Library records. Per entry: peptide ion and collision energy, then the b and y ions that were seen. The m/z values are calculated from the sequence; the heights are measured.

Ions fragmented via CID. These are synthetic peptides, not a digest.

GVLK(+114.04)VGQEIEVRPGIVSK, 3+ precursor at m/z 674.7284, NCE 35
270.181 55 b3
398.737 19 b7(2+)
428.274 148 y8(2+)
492.795 74 y9(2+)
512.319 278 b4
549.338 148 y10(2+)
584.322 19 b10(2+)
600.372 111 y6
611.388 370 b5
613.859 74 y11(2+)
633.856 19 b11(2+)
668.409 55 b6
706.399 906 y13(2+)
711.907 37 b12(2+)
755.933 999 y14(2+)
756.473 962 y7
796.468 19 b7
845.486 37 b15(2+)
855.541 37 y8
877.002 574 y15(2+)
895.020 74 b16(2+)
925.510 37 b8
933.544 111 y16(2+)
938.536 55 b17(2+)
984.584 19 y9
1038.594 19 b9
1167.637 19 b10

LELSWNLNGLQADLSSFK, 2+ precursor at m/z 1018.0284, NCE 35
356.218 42 b3
381.213 128 y3
443.250 42 b4
468.245 276 y4
504.772 42 y9(2+)
581.329 276 y5
629.329 64 b5
696.356 425 y6
703.867 64 y13(2+)
743.372 106 b6
767.393 723 y7
796.907 510 y14(2+)
840.423 468 y15(2+)
856.456 149 b7
895.452 659 y8
896.965 744 y16(2+)
961.486 489 y17(2+)
970.499 191 b8
1008.536 468 y9
1027.521 21 b9
1065.557 786 y10
1140.605 191 b10
1179.600 999 y11
1268.663 149 b11
1292.684 574 y12
1339.700 128 b12
1406.727 680 y13
1454.727 149 b13
1567.812 85 b14
1592.807 213 y14
1654.844 42 b15
1679.839 106 y15
1792.923 234 y16
1888.944 42 b17

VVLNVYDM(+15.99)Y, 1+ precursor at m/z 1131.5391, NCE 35
329.117 30 y2
426.271 250 b4
444.144 80 y3
525.340 440 b5
607.207 360 y4
688.403 290 b6
706.275 260 y5
803.430 370 b7
820.318 380 y6
933.402 999 y7
950.465 519 b8
1032.471 40 y8

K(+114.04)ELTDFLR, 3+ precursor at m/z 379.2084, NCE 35
175.119 130 y1
186.598 999 b2(2+)
218.139 400 y3(2+)
275.653 490 y4(2+)
288.203 539 y2
293.663 619 b4(2+)
326.177 579 y5(2+)
351.177 849 b5(2+)
372.188 260 b2
424.711 400 b6(2+)
435.271 689 y3
447.240 20 y7(2+)
481.253 50 b7(2+)
485.272 330 b3
550.298 779 y4
586.320 200 b4
651.346 240 y5
701.346 190 b5
764.430 10 y6
848.415 10 b6